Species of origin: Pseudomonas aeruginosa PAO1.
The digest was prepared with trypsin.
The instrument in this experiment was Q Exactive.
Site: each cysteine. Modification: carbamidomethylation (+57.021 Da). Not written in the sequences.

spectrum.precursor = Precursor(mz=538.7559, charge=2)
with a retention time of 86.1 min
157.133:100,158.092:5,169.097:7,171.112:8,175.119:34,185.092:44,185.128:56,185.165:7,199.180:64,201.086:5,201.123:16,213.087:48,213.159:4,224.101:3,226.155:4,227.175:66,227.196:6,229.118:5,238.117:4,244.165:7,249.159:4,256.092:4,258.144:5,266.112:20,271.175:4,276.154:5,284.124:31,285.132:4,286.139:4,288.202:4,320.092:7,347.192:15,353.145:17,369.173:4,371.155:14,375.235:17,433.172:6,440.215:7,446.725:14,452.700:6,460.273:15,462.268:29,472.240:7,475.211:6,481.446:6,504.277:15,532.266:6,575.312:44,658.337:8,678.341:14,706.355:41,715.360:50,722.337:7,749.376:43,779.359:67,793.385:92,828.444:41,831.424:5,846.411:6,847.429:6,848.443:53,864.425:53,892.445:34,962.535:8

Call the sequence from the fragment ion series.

The precursor m/z of 538.7559 at charge 2+ translates to a neutral mass of 1075.497 Da.

y ladder, starting at 19.018 for water plus a proton, read from the C-terminus:
y1 175.119: +156.101 = R
y2 288.202: +113.083 = L/I
y3 375.235: +87.033 = S
y4 504.277: +129.042 = E
y5 575.312: +71.035 = A
y6 706.355: +131.043 = M
y7 793.385: +87.030 = S
y8 864.425: +71.040 = A
From the last y ion to the whole peptide (MH+): 212.08 = a gap consistent with D + P

Stepping through the b ions from the N-terminus, beginning from a proton (1.007):
b2 213.087: +212.080 = a gap consistent with D + P
b3 284.124: +71.037 = A
b4 371.155: +87.031 = S

That gives [212.080 Da]ASMAESLR; these steps do not settle the rest. Mass does not tell L from I, so L stands for either.

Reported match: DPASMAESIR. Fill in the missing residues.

- DP: calculated 212.080, observed 212.080
Calculated mass 1075.497 Da; observed 1075.497 Da.

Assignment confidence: near certain
Ion assignments: [(793.385, "y7"), (864.425, "y8"), (213.087, "b2"), (185.092, "a2"), (575.312, "y5"), (706.355, "y6"), (175.119, "y1"), (284.124, "b3"), (266.112, "b3-H2O"), (353.145, "b4-H2O"), (375.235, "y3"), (504.277, "y4"), (371.155, "b4"), (472.240, "y9-H2O 2+"), (846.411, "y8-H2O"), (158.092, "y1-NH3"), (288.202, "y2"), (271.175, "y2-NH3")]
Probable co-eluting peptide: ALLGDM(ox)LAEK, 2+, precursor 538.79. Ions: b2 185.128, y2 276.154, y3 347.192, y4 460.273, y6 722.337, y7 779.359, y8 892.445